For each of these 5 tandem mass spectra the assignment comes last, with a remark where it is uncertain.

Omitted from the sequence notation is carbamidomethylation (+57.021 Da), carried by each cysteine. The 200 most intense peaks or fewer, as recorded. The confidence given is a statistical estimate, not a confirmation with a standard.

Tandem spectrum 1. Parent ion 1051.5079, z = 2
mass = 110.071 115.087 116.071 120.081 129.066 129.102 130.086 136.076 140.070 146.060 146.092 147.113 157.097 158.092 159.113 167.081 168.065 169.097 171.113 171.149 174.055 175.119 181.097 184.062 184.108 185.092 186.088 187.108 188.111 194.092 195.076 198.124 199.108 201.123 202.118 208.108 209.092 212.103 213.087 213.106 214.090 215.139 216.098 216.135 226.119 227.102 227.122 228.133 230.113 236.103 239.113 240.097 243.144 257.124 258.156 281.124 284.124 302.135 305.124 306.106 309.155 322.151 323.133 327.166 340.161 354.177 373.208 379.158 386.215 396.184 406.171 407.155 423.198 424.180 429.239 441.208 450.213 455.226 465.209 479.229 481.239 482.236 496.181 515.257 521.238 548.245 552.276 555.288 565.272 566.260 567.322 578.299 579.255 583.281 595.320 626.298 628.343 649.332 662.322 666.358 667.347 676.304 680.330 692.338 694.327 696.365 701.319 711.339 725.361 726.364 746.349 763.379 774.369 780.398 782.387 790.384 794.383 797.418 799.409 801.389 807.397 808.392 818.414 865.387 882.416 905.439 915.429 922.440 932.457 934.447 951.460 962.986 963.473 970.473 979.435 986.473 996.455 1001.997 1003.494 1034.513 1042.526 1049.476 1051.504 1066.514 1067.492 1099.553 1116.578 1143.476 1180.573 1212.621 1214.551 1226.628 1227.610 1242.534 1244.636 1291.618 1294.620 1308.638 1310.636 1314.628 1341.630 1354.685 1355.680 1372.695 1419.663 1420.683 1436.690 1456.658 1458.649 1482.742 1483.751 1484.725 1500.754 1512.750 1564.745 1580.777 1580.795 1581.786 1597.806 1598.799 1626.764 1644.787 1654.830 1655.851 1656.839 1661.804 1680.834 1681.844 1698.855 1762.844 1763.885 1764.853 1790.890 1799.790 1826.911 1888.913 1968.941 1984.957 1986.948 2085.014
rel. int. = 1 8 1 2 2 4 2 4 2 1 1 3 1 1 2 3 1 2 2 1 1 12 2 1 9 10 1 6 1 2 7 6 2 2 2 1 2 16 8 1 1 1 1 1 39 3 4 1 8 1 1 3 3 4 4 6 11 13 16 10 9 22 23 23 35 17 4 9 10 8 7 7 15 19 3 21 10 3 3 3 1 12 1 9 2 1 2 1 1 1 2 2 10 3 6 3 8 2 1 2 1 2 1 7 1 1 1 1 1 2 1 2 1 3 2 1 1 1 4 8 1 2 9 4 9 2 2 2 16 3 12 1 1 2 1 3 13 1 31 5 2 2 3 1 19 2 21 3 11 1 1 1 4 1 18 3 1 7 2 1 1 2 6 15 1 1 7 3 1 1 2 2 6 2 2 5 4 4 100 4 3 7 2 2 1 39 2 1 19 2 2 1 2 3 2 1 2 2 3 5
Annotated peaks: 158.09 y1-NH3, 175.12 y1, 184.11 a2, 194.09 b2-H2O, 195.08 b2-NH3, 212.10 b2, 213.11 b2 iso1, 258.16 y2-CH4SO, 305.12 y2-NH3, 309.16 int PQT-H2O, 322.15 y2, 323.13 b3-NH3, 327.17 int PQT, 340.16 b3, 354.18 int PQQ, 386.22 y3-CH4SO, 423.20 b4-H2O, 424.18 b4-NH3, 441.21 b4, 450.21 y3, 455.23 int QTPQ, 482.24 int PQQQ, 515.26 y4-CH4SO, 521.24 b5-NH3, 552.28 int PQTPQ, 579.26 y4, 595.32 int PQQQL, 628.34 y5-CH4SO, 666.36 int PQQQLA, 680.33 int PQTPQQ, 692.34 y5, 774.37 y12-NH3 2+, 794.38 b7, 818.41 y6-CH4SO, 865.39 y6-NH3, 882.42 y6, 922.44 b8, 932.46 y7-CH4SO, 979.44 y7-NH3, 996.46 y7, 1003.49 y8-CH4SO, 1049.48 y8-H2O, 1051.50 parent 2+, 1067.49 y8, 1116.58 y9-CH4SO, 1180.57 y9, 1244.64 y10-CH4SO, 1291.62 y10-NH3, 1308.64 y10, 1372.70 y11-CH4SO, 1419.66 y11-NH3, 1420.68 y11-NH3 iso1, 1436.69 y11, 1500.75 y12-CH4SO, 1564.75 y12, 1597.81 y13-CH4SO, 1598.80 y13-CH4SO iso1, 1644.79 y13-NH3, 1661.80 y13, 1698.86 y14-CH4SO, 1762.84 y14, 1826.91 y15-CH4SO
Ranking: {"NPQTPQQQLANW(+3.99)LEQM(+15.99)R": 0.90}
Explained intensity: 63% | Residues the ladder does not order: N1-P2

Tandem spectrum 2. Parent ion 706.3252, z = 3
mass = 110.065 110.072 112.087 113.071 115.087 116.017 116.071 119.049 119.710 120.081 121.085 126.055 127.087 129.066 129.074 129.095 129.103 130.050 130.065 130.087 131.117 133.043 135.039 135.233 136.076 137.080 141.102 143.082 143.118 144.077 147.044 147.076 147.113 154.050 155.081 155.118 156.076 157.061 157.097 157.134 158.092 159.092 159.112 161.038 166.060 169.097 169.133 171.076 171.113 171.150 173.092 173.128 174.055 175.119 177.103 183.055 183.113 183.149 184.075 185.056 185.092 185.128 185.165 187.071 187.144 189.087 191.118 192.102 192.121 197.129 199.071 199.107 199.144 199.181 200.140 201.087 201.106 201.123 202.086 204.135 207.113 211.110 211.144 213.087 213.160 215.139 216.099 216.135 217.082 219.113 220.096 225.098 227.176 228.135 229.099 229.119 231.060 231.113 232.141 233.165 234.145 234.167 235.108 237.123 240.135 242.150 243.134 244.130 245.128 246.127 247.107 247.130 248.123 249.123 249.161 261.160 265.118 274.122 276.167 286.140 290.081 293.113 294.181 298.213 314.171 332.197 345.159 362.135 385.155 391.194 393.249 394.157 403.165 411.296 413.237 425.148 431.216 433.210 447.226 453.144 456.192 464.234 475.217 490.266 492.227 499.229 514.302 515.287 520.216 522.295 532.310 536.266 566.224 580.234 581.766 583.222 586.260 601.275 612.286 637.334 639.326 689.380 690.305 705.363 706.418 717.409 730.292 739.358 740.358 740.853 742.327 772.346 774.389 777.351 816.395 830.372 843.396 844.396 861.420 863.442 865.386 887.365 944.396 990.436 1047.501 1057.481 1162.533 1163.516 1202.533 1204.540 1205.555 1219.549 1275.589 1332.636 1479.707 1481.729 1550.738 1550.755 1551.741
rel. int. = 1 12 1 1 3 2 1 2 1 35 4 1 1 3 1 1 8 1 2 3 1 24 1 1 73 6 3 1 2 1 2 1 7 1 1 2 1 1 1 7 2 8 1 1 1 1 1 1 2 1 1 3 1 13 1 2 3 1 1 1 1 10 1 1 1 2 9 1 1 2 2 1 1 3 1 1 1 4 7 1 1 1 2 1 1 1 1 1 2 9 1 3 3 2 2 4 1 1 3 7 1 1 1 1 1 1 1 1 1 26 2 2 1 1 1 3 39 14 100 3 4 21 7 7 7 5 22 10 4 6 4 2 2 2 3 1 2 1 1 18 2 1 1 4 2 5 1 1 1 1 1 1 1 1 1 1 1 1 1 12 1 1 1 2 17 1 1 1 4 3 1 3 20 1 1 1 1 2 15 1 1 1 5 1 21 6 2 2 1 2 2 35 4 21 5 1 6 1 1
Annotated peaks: 110.07 immonium H, 112.09 immonium R-NH3, 120.08 immonium F, 121.09 immonium F iso1, 133.04 immonium C(cam), 136.08 immonium Y, 137.08 immonium Y iso1, 143.12 int LG-CO, 157.13 int LA-CO, 158.09 y1-NH3, 159.09 immonium W, 171.11 int LG, 175.12 y1, 185.13 int LA, 189.09 int DT-CO, 191.12 int AF-CO, 192.12 int AF-CO iso1, 199.07 int DT-H2O, 217.08 int DT, 219.11 int AF, 225.10 int SH, 233.17 int FL-CO, 234.17 int FL-CO iso1, 237.12 y4-NH3 2+, 246.13 int CL-CO, 247.13 int CL-CO iso1, 261.16 int FL, 265.12 a2, 274.12 int CL, 276.17 y2, 286.14 int LGD, 290.08 int EC, 293.11 b2, 332.20 int LAF, 345.16 int CLA, 385.16 int ECL-H2O, 391.19 y3, 403.17 int ECL, 425.15 a3, 431.22 y7 2+, 433.21 int FLGD, 453.14 b3, 490.27 y4, 492.23 int CLAF, 499.23 int HFVD, 566.22 b4, 581.77 y9 2+, 601.28 y10-H2O 2+, 637.33 y5, 740.36 y12 2+, 740.85 y12 2+ iso1, 774.39 y6, 844.40 y7-NH3, 861.42 y7, 1047.50 y8, 1162.53 y9, 1202.53 y10-NH3, 1219.55 y10, 1332.64 y11, 1479.71 y12, 1550.74 y13, 1551.74 y13 iso1
Ranking: {"YECLAFLGDWSHFVDTR with an M+1 precursor": 0.99}
Explained intensity: 75% | Residues the ladder does not order: Y1-E2

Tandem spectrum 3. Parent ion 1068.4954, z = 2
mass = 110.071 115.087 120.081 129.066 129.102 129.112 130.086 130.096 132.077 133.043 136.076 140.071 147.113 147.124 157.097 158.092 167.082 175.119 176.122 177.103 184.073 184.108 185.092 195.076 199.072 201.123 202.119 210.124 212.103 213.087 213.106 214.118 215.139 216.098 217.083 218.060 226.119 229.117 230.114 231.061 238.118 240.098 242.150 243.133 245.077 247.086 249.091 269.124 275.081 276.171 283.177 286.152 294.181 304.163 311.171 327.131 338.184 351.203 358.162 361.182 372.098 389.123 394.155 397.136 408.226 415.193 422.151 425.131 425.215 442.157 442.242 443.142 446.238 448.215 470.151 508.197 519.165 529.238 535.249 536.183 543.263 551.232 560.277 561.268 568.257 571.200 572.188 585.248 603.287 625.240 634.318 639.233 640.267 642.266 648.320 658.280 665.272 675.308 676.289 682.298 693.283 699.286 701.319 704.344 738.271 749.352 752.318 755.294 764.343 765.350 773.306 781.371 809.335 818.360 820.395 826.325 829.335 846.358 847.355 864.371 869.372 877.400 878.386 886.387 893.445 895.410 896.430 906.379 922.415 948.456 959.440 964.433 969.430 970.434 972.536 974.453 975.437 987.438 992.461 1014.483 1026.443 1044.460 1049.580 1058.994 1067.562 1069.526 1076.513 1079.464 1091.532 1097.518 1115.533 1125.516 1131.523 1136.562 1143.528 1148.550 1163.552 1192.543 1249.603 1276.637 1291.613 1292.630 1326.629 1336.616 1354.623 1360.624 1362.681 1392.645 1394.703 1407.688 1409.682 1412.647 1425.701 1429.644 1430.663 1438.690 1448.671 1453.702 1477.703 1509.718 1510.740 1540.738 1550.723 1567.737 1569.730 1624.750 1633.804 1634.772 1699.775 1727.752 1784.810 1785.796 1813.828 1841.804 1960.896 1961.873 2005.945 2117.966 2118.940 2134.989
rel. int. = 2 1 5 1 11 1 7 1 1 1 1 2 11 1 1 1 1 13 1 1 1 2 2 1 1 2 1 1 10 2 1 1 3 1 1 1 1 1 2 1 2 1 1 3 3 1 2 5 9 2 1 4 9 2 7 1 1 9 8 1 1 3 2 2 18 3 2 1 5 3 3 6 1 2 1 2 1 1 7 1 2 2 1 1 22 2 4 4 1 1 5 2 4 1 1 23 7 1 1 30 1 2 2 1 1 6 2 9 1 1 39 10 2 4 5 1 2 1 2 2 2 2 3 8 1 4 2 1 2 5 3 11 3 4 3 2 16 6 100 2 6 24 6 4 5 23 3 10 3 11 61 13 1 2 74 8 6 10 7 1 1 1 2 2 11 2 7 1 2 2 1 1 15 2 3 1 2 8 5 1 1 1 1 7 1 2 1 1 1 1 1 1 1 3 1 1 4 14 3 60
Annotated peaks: 120.08 immonium F, 129.10 y1-H2O, 129.11 immonium R, 130.09 y1-NH3, 133.04 immonium C(cam), 147.11 y1, 157.10 int GV, 184.11 int PN-CO, 201.12 int DI-CO, 212.10 int PN, 213.11 int PN iso1, 214.12 int NV, 215.14 int IT, 218.06 int CG, 229.12 int DI, 231.06 int DD, 247.09 int NC-CO, 269.12 b2-NH3, 275.08 int NC, 276.17 y2-H2O, 286.15 b2, 294.18 y2, 311.17 int VPN, 351.20 y3, 389.12 int NCGG, 408.23 y4, 415.19 b3, 422.15 int CGGF, 425.22 int PNVN, 529.24 int REQD, 551.23 y5-NH3, 568.26 y5, 585.25 int PNVNC, 640.27 b5-H2O, 642.27 int PNVNCG, 658.28 b5, 665.27 y6-NH3, 682.30 y6, 755.29 b6-H2O, 764.34 y7-NH3, 765.35 y7-NH3 iso1, 773.31 b6, 781.37 y7, 869.37 b7-NH3, 878.39 y8-NH3, 886.39 b7, 895.41 y8, 959.44 a8, 969.43 b8-H2O, 970.43 b8-H2O iso1, 975.44 y9-NH3, 987.44 b8, 992.46 y9, 1026.44 b9-H2O, 1044.46 b9, 1058.99 parent-H2O 2+, 1091.53 y10, 1115.53 a10, 1125.52 b10-H2O, 1131.52 y11-NH3, 1143.53 b10, 1148.55 y11, 1249.60 y12, 1326.63 a12, 1336.62 b12-H2O, 1354.62 b12, 1362.68 y13, 1425.70 a13, 1453.70 b13, 1477.70 y14, 1550.72 b14-NH3, 1567.74 b14, 1699.78 a15, 1727.75 b15, 1813.83 a17, 1841.80 b17, 2005.95 y18, 2134.99 parent
Ranking: {"EREQDDITGVPNVNCGGFK with an M+1 precursor": 0.99}
Explained intensity: 71% | Residues the ladder does not order: Q4-D5

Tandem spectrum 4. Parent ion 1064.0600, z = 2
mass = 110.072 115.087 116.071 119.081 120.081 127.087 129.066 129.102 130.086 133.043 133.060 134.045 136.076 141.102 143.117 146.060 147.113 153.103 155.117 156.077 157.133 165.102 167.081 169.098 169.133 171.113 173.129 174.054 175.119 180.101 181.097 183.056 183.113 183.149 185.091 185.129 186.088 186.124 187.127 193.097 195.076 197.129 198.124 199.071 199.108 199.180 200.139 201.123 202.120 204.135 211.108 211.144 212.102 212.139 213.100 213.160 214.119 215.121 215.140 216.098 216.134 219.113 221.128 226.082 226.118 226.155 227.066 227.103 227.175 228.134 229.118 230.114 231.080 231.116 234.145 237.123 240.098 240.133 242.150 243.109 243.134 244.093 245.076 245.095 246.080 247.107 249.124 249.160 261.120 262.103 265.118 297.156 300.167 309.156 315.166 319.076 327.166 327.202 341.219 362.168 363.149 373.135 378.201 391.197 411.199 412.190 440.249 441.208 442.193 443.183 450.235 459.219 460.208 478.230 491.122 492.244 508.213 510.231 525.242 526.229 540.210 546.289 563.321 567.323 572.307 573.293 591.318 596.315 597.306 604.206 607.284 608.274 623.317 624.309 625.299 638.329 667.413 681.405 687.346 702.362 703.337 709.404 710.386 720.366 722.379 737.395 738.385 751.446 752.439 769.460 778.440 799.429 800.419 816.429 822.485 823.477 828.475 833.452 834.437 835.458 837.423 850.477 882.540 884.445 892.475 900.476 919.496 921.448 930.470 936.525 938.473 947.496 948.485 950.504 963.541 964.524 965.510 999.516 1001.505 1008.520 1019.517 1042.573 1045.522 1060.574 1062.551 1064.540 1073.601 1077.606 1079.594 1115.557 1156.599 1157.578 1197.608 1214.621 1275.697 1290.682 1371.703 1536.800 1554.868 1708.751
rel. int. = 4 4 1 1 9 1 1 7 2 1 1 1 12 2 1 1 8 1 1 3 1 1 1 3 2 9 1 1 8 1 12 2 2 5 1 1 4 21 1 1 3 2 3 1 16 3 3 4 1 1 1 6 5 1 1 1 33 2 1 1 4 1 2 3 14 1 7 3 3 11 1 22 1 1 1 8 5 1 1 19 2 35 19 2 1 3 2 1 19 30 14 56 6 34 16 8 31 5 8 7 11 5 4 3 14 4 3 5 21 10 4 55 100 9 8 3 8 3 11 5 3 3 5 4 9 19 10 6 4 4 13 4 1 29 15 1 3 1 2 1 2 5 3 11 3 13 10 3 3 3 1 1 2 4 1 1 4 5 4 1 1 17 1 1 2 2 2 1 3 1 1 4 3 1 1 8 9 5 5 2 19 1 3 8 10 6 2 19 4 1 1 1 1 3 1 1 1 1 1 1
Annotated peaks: 133.06 y1, 136.08 immonium Y, 186.12 a2, 187.13 a2 iso1, 214.12 b2, 215.12 b2 iso1, 243.11 y2-H2O, 244.09 y2-NH3, 245.10 y2-NH3 iso1, 261.12 y2, 297.16 b3-H2O, 309.16 int PTQ-H2O, 315.17 b3, 327.17 int PTQ, 327.20 int NVL, 362.17 y3, 378.20 int TYL, 411.20 int PQGQ, 440.25 int LPTQ, 441.21 y4-H2O, 442.19 y4-NH3, 450.24 a4, 459.22 y4, 478.23 b4, 525.24 int PQGQN, 563.32 a5, 572.31 y5, 591.32 b5, 624.31 int PQGQNV, 800.42 y7, 816.43 b7, 1001.51 b9, 1115.56 b10, 1214.62 b11, 1536.80 y14
Ranking: {"NVTYLPQGQNVLLN(+0.98)LPTQN": 0.65, "NVTYLPQGQN(+0.98)VLLNLPTQN": 0.30}
From protein: Prohibitin (LOC118273084, A0A2H1WLF0)

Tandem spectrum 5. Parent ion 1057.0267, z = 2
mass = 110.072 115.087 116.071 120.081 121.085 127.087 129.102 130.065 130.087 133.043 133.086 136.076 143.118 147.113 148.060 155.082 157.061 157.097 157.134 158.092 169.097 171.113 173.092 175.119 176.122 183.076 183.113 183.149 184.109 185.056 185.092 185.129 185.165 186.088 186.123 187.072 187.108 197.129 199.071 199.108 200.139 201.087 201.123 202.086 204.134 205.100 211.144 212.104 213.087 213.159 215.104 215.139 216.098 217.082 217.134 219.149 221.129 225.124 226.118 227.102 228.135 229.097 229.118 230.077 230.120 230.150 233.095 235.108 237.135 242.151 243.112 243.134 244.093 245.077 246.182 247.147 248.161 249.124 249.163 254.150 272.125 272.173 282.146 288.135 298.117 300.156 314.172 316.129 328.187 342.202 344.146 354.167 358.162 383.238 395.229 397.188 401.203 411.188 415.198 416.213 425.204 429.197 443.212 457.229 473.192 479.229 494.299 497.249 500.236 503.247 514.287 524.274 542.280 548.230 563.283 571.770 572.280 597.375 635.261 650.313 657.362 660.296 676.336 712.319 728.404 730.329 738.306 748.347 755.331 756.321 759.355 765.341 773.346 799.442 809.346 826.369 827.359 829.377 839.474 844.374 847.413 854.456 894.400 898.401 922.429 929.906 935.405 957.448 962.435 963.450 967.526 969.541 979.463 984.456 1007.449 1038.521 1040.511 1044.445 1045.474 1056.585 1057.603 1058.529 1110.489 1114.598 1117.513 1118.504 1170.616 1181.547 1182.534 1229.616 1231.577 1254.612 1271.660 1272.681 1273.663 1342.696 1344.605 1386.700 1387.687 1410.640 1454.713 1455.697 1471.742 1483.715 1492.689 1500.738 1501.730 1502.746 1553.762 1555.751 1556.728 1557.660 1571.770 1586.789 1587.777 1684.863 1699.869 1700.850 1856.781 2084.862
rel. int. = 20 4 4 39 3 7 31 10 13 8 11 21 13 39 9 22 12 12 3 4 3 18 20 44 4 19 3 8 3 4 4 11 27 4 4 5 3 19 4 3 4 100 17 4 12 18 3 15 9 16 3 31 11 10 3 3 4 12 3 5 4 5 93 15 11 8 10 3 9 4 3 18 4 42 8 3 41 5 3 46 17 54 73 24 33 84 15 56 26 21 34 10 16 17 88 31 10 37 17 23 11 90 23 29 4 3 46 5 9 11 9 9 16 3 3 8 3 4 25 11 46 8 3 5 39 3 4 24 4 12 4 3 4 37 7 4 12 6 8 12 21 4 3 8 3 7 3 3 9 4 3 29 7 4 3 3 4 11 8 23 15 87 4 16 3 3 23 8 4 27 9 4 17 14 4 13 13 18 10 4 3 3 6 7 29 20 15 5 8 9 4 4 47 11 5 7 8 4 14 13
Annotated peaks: 120.08 immonium F, 121.09 immonium F iso1, 129.10 y1-H2O, 130.09 y1-NH3, 136.08 immonium Y, 143.12 int AV-CO, 147.11 y1, 157.13 int IA-CO, 158.09 int AN-CO, 171.11 int AV, 173.09 a2, 183.08 b2-H2O, 185.13 int IA, 186.09 int AN, 199.07 int N(+0.98)T-H2O, 201.09 b2, 201.12 int VE-CO, 202.09 int NS, 215.14 int EI-CO, 216.10 int TN, 217.08 int N(+0.98)T, 219.15 int VF-CO, 221.13 int FT-CO, 225.12 int EI-H2O, 229.12 int VE, 230.08 int NN(+0.98), 230.12 int VE iso1, 230.15 y2-H2O, 235.11 int AY, 242.15 int GLA, 243.13 int EI, 247.15 int VF, 248.16 y2, 249.12 int FT, 249.16 y2 iso1, 282.15 b3-H2O, 300.16 b3, 314.17 int EIA, 342.20 int VEI, 395.23 y3, 401.20 a4, 411.19 b4-H2O, 429.20 b4, 494.30 y4, 514.29 a5, 524.27 b5-H2O, 542.28 b5, 657.36 y5, 728.40 y6, 799.44 y7, 969.54 y9, 1170.62 y11, 1271.66 y12, 1272.68 y12 iso1, 1386.70 y13, 1387.69 y13 iso1, 1483.72 y14-NH3, 1500.74 y14, 1501.73 y14 iso1, 1502.75 y14 iso2, 1553.76 y15-H2O, 1571.77 y15, 1684.86 y16
Ranking: {"EAVEIANN(+0.98)TNSGLAAYVFTK": 0.85, "EAVEIAN(+0.98)NTNSGLAAYVFTK": 0.10}
Explained intensity: 49% | Residues the ladder does not order: E1-A2, N10-S11, G12-L13

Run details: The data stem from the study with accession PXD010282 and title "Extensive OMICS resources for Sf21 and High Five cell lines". Organisms in this study: Spodoptera frugiperda and Trichoplusia ni. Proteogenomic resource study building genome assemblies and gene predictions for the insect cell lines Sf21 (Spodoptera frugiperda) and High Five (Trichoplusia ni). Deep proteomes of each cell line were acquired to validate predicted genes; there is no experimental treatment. The digest was prepared with trypsin. Where isotope peaks gave a fragment's charge, it was converted to its singly charged m/z.